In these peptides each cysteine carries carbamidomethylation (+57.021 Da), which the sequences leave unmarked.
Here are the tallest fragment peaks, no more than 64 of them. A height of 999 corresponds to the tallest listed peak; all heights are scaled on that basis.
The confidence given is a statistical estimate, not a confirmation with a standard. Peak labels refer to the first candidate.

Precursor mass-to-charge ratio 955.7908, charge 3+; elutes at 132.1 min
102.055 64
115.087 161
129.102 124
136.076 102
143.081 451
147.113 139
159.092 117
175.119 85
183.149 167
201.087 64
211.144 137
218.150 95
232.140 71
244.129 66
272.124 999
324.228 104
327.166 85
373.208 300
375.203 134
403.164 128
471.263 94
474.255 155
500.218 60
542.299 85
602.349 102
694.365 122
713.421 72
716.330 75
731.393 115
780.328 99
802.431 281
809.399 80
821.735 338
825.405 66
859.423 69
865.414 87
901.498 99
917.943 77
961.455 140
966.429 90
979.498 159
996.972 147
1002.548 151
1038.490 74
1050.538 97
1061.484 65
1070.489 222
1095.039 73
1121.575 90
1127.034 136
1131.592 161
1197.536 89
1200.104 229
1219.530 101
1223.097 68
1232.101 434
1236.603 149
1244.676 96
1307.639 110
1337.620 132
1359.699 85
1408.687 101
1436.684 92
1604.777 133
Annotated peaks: 147.11 is y1, 373.21 is y3, 474.26 is y4, 602.35 is y5, 731.39 is y6, 802.43 is y7, 901.50 is y8, 1002.55 is y9, 1131.59 is y10, 1244.68 is y11, 1359.70 is y12, 1604.78 is y15, 917.94 is y17++, 961.46 is y18++, 996.97 is y19++, 1070.49 is y20++, 1127.03 is y21++, 1232.10 is y23++, 865.41 is y24+++, 143.08 is b2, 272.12 is b3, 403.16 is b4, 500.22 is b5, 129.10 is y1-H2O, 1038.49 is y20-CH4SO++, 1061.48 is y20-H2O++, 1095.04 is y21-CH4SO++, 1200.10 is y23-CH4SO++, 1223.10 is y23-H2O++, 115.09 is a2, 244.13 is a3, 183.15 is internal PI-CO, 201.09 is internal AE, 211.14 is internal PI, 324.23 is internal PII, 471.26 is internal PIIM(ox), 542.30 is internal PIIM(ox)A, 102.06 is immonium E
ID: AAEMPIIM(ox)ASTEGGMDIETVAEKTPEK
Assignment confidence: almost certain, 99%
Modified residues: oxidation on M8; Molecular formula: C120H201N29O45S3; Calculated monoisotopic mass: 2864.3493 Da; Error: +0.4 ppm; Explained intensity: 69%; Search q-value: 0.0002; Residues whose order the peaks leave open: T11-E12, G13-M15, P25-E26

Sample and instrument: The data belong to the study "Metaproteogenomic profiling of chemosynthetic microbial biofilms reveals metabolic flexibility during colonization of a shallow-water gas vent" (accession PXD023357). The peptides come from proteins digested with trypsin.